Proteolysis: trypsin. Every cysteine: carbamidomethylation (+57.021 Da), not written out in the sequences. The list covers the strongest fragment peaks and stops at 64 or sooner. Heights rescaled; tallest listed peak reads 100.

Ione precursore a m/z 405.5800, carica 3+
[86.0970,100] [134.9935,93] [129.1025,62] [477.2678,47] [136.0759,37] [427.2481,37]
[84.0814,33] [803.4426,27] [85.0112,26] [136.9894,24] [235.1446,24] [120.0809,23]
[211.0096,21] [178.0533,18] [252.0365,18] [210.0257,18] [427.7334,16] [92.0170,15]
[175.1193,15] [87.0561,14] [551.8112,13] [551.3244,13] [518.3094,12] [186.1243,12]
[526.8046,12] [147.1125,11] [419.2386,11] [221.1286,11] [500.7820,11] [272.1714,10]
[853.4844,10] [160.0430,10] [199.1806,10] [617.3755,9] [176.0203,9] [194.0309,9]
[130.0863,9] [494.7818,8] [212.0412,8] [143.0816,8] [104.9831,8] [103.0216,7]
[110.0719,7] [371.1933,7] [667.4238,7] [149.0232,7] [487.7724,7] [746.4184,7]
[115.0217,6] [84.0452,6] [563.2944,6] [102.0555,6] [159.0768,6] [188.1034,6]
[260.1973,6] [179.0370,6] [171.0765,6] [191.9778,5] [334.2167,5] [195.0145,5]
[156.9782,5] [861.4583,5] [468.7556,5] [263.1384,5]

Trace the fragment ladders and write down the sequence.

Charge 3+ and m/z 405.5800 put the neutral mass of the precursor at 1213.718 Da.

From a start of water plus a proton (19.018), the y ions read from the C-terminal end:
y1 175.1193: +156.1015 = R
y2 272.1714: +97.0521 = P
y3 419.2386: +147.0672 = F
y4 518.3094: +99.0708 = V
y5 617.3755: +99.0661 = V
y6 746.4184: +129.0429 = E
y7 803.4426: +57.0242 = G
Delta mass, final y ion to intact peptide (MH+): 411.28 = a stretch of undetermined residues

That gives [411.28]GEVVFPR; these steps do not settle the rest.

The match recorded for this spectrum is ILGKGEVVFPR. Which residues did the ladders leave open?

411.28: ILGK, 411.285 by calculation
Total: 1213.718 Da calculated, 1213.718 Da from the precursor.

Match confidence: 0.99
Peak identities: y1 175.12; y2 272.17; y3 419.24; y4 518.31; y5 617.38; y6 746.42; y7 803.44; y9^2 494.78; y10^2 551.32; a2 199.18; imm. E-18 84.05; imm. K-17 84.08; imm. L/I 86.10; imm. E 102.06; imm. F 120.08